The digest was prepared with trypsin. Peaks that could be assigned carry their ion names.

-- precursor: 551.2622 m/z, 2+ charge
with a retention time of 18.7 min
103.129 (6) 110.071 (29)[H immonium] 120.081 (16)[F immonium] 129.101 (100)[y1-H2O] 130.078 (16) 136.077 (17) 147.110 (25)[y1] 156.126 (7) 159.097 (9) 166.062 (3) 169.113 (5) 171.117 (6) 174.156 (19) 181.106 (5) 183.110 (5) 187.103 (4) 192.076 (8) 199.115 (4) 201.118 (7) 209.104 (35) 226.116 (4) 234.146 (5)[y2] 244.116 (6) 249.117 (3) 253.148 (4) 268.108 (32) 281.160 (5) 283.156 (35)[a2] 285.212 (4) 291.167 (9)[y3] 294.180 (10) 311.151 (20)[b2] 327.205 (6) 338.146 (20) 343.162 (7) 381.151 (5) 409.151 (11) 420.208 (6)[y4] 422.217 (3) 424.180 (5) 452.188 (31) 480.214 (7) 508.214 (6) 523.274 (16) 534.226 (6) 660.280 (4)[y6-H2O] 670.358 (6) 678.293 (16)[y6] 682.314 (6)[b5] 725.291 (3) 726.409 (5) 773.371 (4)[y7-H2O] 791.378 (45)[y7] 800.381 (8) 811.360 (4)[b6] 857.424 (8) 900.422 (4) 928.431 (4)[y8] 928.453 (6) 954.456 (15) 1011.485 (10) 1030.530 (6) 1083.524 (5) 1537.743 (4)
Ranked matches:
#1 [Delta:H(2)C(2)]-FHIEEEGSK (85%)
PTMs: an acetaldehyde adduct on the N-terminus
Explained intensity: 43%
Bonds covered: 7 of 8
Neutral mass: 1100.510 Da
Order not shown by the fragments: none